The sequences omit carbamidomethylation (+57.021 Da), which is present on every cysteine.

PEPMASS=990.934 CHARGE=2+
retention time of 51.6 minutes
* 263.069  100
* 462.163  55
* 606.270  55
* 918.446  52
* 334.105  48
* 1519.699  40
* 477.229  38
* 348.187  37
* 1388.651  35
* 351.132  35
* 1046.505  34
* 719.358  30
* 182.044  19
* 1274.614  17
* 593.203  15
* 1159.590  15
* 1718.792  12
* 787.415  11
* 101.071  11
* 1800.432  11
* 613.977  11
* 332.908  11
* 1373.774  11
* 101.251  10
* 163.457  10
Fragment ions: y3 +SNK at 348.187, y4 +E at 477.229, y5 +E at 606.270, y6 +I at 719.358, y8 +AQ at 918.446, y9 +Q at 1046.505, y10 +L at 1159.590, y11 +D at 1274.614, y12 +N at 1388.651, y13 +M at 1519.699, y15 +AQ at 1718.792, b2 +DM(ox) at 263.069, b3 +A at 334.105, b4 +Q at 462.163, b5 +M at 593.203, imm(Q) at 101.071
Ranking: {"DM(ox)AQMNDLQAQIEESNK": "99%"}
Modifications: oxidation on M2
Intensity explained: 82%
Cleavages seen: 12 of 16
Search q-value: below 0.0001
Protein: Unconventional myosin-XVIIIa (Myo18a, Q9JMH9)
Location: 1768-1784
Protein's organism: Mus musculus
Stretches of unproven order: D1-M2, A10-Q11, S15-K17

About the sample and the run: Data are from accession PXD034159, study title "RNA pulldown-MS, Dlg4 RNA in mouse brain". This sample is of Mus musculus origin. Experimental condition: material: brain lysate; extract: RNA pulldown eluate (biotin elution). Cleaved with trypsin. Tandem mass spectra were obtained on Q Exactive HF.